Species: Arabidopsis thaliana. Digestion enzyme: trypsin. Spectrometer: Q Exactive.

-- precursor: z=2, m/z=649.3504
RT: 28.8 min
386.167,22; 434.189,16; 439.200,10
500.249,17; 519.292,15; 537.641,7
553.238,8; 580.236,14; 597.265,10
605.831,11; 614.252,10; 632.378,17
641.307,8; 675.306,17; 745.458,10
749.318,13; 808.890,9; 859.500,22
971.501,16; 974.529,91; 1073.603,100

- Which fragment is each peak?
  519.29 -> y5, 632.38 -> y6, 745.46 -> y7, 859.50 -> y8, 974.53 -> y9, 1073.60 -> y10, 605.83 -> y11(2+), 439.20 -> b4, 553.24 -> b5

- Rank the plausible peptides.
  SHVDNLISGVTR (99%)

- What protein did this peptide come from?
  Large ribosomal subunit protein uL6z/uL6y (RPL9B, P49209), residues 78 to 89 (not unique: other genes encoding it, 4).

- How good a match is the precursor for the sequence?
  Computed m/z 649.3466, giving +5.9 ppm error.

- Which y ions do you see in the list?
  y5, y6, y7, y8, y9, y10 and y11.